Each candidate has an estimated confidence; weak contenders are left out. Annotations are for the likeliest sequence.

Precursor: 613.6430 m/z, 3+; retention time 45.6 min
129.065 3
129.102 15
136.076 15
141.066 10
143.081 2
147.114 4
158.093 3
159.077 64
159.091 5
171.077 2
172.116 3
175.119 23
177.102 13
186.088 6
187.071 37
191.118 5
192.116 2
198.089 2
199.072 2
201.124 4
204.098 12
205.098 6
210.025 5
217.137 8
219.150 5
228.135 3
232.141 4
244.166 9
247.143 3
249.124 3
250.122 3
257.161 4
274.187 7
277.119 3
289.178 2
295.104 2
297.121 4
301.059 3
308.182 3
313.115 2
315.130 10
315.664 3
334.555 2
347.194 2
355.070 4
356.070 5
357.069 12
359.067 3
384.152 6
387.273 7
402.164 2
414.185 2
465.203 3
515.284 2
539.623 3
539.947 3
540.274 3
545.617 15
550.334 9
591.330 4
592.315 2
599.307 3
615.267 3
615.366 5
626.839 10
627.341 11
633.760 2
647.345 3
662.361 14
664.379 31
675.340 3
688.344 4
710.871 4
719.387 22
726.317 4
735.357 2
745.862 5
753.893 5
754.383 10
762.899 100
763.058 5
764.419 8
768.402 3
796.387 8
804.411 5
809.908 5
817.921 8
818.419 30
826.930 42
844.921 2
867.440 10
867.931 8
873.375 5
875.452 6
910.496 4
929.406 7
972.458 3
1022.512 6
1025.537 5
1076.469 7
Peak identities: {"175.119": "y1 +R", "274.187": "y2 +V", "387.273": "y3 +L", "550.334": "y4 +Y", "664.379": "y5 +N", "910.496": "y7 +FV", "1025.537": "y8 +D", "591.330": "y9 2+ +R", "626.839": "y10 2+ +A", "662.361": "y11 2+ +A", "719.387": "y12 2+ +N", "762.899": "y13 2+ +S", "826.930": "y14 2+ +Q", "187.071": "b2 +DA", "315.130": "b3 +Q", "402.164": "b4 +S", "929.406": "b9", "465.203": "b9 2+", "1076.469": "b10 +F", "158.093": "y1-NH3", "257.161": "y2-NH3", "647.345": "y5-NH3", "710.871": "y12-NH3 2+", "753.893": "y13-H2O 2+", "754.383": "y13-NH3 2+", "817.921": "y14-H2O 2+", "818.419": "y14-NH3 2+", "297.121": "b3-H2O", "384.152": "b4-H2O", "159.077": "a2", "143.081": "internal AA", "186.088": "internal NA", "219.150": "internal FV-CO", "247.143": "internal FV", "136.076": "immonium Y", "627.341": "y10 2+ isotope"}
Sequence: DAQSNAARDFVNYLVR, probability 0.99
Chemical formula: C79H123N25O26; Calculated monoisotopic mass: 1837.9071 Da; Precursor mass error: +0.0 ppm; Explained intensity: 63%; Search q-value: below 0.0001; Taxon: Homo sapiens; Measured neutral mass: 1837.907 Da
Probably co-isolated: STGEAFVQFASQEIAEK [z=3] - y1 147.114, y3 347.194, y7 804.411, y8 875.452, y9 1022.512

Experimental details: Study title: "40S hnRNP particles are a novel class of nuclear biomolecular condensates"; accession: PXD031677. Species sampled: Homo sapiens. The peptides result from digestion with trypsin.